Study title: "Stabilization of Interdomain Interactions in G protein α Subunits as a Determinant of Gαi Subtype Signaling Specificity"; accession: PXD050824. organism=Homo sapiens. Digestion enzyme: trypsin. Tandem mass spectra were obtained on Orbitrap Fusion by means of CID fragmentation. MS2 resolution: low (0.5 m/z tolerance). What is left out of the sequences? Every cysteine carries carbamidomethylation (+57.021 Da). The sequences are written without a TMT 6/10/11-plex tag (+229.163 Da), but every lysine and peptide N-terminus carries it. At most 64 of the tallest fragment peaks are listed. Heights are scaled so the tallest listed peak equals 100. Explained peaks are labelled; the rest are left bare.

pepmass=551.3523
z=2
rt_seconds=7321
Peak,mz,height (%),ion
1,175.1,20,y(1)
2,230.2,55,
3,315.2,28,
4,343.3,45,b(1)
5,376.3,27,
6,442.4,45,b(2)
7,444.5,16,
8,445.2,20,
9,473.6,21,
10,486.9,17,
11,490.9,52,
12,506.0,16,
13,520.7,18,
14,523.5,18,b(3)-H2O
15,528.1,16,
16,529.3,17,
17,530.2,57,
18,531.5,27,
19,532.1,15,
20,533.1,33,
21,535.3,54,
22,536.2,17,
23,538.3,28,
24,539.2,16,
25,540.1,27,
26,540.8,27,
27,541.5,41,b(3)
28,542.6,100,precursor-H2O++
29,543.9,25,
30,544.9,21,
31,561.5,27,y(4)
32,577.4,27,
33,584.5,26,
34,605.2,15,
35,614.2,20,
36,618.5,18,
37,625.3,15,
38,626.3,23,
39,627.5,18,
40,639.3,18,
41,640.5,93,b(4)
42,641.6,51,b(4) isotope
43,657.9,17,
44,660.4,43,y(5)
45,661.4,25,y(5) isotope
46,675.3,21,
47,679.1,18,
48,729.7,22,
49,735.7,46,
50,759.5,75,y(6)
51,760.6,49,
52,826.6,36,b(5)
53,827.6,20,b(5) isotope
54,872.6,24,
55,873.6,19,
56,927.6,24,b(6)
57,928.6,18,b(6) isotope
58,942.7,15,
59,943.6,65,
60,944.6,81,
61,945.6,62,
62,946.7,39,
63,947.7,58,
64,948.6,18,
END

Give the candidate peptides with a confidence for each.
LVVVWTR
Confidence in the match: 0.99